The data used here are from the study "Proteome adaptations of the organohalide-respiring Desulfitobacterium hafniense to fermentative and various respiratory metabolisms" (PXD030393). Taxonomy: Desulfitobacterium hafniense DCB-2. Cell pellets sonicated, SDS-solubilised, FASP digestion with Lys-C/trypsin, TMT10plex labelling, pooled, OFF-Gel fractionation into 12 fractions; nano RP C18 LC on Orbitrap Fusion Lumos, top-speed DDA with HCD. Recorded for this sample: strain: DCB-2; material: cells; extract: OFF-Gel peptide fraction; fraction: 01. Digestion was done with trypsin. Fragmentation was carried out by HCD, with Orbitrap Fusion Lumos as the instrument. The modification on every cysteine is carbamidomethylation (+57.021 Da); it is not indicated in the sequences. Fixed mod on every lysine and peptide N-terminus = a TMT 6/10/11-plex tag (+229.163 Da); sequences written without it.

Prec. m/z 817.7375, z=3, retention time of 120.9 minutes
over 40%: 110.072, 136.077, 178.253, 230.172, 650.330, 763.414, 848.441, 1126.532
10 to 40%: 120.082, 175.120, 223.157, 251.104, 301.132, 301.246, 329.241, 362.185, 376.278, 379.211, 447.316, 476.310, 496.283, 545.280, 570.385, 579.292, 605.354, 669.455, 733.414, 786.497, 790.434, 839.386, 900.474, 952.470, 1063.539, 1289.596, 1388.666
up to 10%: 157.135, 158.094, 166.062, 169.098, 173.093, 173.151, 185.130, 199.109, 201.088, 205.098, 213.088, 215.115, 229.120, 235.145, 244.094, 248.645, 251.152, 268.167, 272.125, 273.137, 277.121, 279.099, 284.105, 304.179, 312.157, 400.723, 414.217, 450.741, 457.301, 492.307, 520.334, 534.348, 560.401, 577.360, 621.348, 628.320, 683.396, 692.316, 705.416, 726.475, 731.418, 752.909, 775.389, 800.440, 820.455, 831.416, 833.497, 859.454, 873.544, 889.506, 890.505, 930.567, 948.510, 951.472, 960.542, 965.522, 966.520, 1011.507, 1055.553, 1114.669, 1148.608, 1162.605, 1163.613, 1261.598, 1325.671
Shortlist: {"VFEQDYDYVYHLAAEFGR": 0.99}
Modified residues: only the fixed ones
Elemental formula: C112[13C]4H160N25[15N]O33
Precursor mass error: +6.6 ppm
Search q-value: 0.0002
Assignments: Imm-H at 110.072; Imm-F at 120.082; Imm-Y at 136.077; int. LA-CO at 157.135; y(1)-NH3+ at 158.094; int. AE-CO at 173.093; y(1)+ at 175.120; int. LA at 185.130; int. AE at 201.088; int. FG at 205.098; y(2)-NH3+ at 215.115; int. HL-CO at 223.157; whole tag at 230.172; int. QD at 244.094; int. DY-CO at 251.104; int. HL at 251.152; int. AAE at 272.125; int. YH-CO at 273.137; int. FE at 277.121; int. DY at 279.099; int. YH at 301.132; a(1)+ at 301.246; b(1)+ at 329.241; y(3)-NH3+ at 362.185; y(3)+ at 379.211; int. YHL at 414.217; y(8)++ at 450.741; b(2)+ at 476.310; a(3)+ at 577.360; y(5)+ at 579.292; b(3)+ at 605.354; y(6)+ at 650.330; a(4)+ at 705.416; b(4)+ at 733.414; y(7)+ at 763.414; b(5)-NH3+ at 831.416; b(5)+ at 848.441; y(8)+ at 900.474; b(6)+ at 1011.507; y(9)+ at 1063.539; b(7)+ at 1126.532; y(10)+ at 1162.605; y(10)+ M+1 at 1163.613; a(8)+ at 1261.598; b(8)+ at 1289.596; y(11)+ at 1325.671; b(9)+ at 1388.666